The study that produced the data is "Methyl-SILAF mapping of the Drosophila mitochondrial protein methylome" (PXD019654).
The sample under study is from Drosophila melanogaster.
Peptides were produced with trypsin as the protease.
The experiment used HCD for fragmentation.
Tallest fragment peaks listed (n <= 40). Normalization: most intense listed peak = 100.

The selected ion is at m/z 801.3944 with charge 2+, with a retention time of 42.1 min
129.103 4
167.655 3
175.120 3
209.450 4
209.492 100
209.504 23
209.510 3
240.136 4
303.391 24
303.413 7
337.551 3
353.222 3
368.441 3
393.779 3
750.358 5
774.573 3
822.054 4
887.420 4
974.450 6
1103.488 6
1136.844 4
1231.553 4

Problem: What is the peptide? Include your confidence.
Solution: KELQESHTC(cam)VTNR
Assignment confidence: almost certain, 99%
Other possibilities: -

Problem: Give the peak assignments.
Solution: 175.120: y1; 750.358: y6; 887.420: y7; 974.450: y8; 1103.488: y9; 1231.553: y10; 240.136: b2-H2O; 353.222: b3-H2O

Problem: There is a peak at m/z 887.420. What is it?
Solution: Assignment for m/z 887.420: y7, i.e. the last 7 residues (HTCVTNR), charge 1+.